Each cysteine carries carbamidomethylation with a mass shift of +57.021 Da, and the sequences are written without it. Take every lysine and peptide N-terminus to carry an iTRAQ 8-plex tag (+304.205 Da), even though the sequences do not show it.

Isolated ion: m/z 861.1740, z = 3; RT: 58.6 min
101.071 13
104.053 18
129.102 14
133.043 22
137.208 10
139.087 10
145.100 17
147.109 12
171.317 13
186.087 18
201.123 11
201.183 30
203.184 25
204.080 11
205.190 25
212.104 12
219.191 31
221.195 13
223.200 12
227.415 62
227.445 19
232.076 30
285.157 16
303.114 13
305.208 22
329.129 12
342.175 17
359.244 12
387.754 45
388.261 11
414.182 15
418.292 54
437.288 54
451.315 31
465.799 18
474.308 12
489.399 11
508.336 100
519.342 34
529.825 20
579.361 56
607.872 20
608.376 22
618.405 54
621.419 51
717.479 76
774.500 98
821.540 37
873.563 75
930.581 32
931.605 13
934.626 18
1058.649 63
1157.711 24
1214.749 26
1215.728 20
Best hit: ITVVGVGQVGMACAISILGK (confident)
Mods: only the fixed ones
Calculated monoisotopic mass: 2580.4957 Da
Backbone bonds with an ion: 15 of 19
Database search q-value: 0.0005
Precursor neutral mass: 2580.500 Da
Order not fixed by the main ion series: M11-A14, S16-I17
Explained peaks: 101.071 immonium Q | 104.053 immonium M | 133.043 immonium C(cam) | 186.087 int(GQ) | 201.123 int(TV) | 305.208 tag ion | 342.175 int(GVGQ) | 359.244 y4-NH3^2+ | 418.292 b1 | 451.315 y1 | 508.336 y2 | 519.342 b2 | 618.405 b3 | 621.419 y3 | 717.479 b4 | 774.500 b5 | 821.540 y5 | 873.563 b6 | 930.581 b7 | 934.626 y6 | 1058.649 b8 | 1157.711 b9 | 1214.749 b10

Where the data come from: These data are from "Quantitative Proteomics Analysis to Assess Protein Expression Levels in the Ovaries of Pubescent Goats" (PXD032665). Derived from Capra hircus. Conditions of this sample: strain: Anhui white goat; material: ovary; itraq mix: prepubertal and pubertal ovaries. Cleaved with trypsin. The instrument was Q Exactive HF.